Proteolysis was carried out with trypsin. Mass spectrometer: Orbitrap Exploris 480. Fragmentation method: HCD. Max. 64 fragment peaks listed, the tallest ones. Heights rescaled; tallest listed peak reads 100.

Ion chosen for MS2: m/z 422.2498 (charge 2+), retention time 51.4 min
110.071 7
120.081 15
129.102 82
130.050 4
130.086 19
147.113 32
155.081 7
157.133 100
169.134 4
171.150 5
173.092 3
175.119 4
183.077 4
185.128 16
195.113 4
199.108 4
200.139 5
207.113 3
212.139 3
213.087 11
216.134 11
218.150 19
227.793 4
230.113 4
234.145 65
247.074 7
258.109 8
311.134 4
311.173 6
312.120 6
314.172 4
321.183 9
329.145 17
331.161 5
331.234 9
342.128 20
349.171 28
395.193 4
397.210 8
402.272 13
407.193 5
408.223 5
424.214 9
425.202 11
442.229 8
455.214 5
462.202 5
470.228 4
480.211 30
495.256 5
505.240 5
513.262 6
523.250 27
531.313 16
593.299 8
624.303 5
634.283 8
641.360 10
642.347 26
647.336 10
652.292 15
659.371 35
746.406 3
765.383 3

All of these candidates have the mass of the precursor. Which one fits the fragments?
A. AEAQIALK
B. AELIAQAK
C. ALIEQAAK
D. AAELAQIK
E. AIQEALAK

Pick E, AIQEALAK. The b and y ion matches total 3 for A, 3 for B, 4 for C, 1 for D and 9 for E.

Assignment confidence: 0.99
Explained peaks: 157.133 = a2; 129.102 = y1-H2O; 659.371 = y6; 147.113 = y1; 642.347 = y6-NH3; 130.086 = y1-NH3; 218.150 = y2; 329.145 = int(QEA); 185.128 = b2; 531.313 = y5; 402.272 = y4; 425.202 = b4-NH3; 641.360 = y6-H2O; 331.234 = y3; 321.183 = y6-H2O^2; 424.214 = b4-H2O; 258.109 = int(QE); 442.229 = b4; 513.262 = b5; 200.139 = y2-H2O; 495.256 = b5-H2O; 230.113 = int(QE-CO); 314.172 = int(EAL); 311.134 = int(QEA-H2O)